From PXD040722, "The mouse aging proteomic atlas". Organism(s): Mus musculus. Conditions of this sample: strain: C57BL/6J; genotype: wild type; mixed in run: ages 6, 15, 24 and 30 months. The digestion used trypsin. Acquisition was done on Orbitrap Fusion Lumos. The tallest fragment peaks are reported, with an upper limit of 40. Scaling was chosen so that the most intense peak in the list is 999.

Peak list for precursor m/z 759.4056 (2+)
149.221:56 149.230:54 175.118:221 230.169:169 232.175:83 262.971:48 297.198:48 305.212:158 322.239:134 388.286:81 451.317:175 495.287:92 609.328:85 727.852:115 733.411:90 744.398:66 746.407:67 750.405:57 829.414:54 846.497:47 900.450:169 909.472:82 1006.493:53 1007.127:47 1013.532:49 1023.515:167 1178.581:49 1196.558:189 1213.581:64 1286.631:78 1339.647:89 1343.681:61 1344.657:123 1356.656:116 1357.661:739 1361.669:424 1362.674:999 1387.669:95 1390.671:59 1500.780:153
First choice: [TMTpro]-W[Trp->Kynurenin]NYGALSSGVR (90%)
Formula: C61[13C]7H105N17[15N]2O20
Calculated monoisotopic mass: 1516.7959 Da
Precursor mass error: +0.5 ppm
Bond coverage: 7 of 10
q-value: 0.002
Measured neutral mass: 1516.797 Da
Marked peaks:
- y1, 175.118
- intact tag, 305.212
- b1, 495.287
- b2, 609.328
- a3, 744.398
- y8, 746.407
- b4, 829.414
- b5, 900.450
- y9, 909.472
- y10-17, 1006.493
- b6, 1013.532
- y10, 1023.515
- b10, 1343.681